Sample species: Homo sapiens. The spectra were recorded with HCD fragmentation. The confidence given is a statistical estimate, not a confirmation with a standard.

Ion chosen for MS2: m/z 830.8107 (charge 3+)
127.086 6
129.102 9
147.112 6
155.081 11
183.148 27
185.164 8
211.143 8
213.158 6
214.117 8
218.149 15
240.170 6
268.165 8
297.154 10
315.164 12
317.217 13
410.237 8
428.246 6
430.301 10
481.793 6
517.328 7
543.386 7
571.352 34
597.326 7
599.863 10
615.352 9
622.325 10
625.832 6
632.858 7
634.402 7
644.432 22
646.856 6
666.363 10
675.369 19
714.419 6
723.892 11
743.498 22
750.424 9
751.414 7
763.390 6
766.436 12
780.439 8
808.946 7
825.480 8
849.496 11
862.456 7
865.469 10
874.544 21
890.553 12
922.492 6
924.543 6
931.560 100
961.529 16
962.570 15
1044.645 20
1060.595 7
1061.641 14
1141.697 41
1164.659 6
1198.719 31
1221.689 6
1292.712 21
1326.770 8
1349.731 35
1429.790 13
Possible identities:
#1 GVTLGHKVLVC(+57.02)GAGPIGMVTLLVAK	0.99
Calculated monoisotopic mass: 2489.4226 Da | Error: -4.9 ppm | Bond coverage: 15 of 24 | Observed mass: 2489.410 Da
Peak identities:
GP-CO internal: 127.086
a2+: 129.102
y1+: 147.112
GP internal: 155.081
PI-CO internal: 183.148
VL-CO internal: 185.164
PI internal: 211.143
VL internal: 213.158
y2+: 218.149
GPI internal: 268.165
y3+: 317.217
b5-H2O+: 410.237
b5+: 428.246
y4+: 430.301
y5+: 543.386
y11++: 571.352
y12++: 599.863
y6+: 644.432
b13++: 646.856
b14-H2O++: 666.363
b14++: 675.369
b15++: 723.892
y7+: 743.498
b16++: 780.439
b17++: 808.946
b18-H2O++: 865.469
y8+: 874.544
y9+: 931.560
y10+: 1044.645
y21++: 1060.595
y11+: 1141.697
b11+: 1164.659
y12+: 1198.719
b13+: 1292.712
y14+: 1326.770
b14+: 1349.731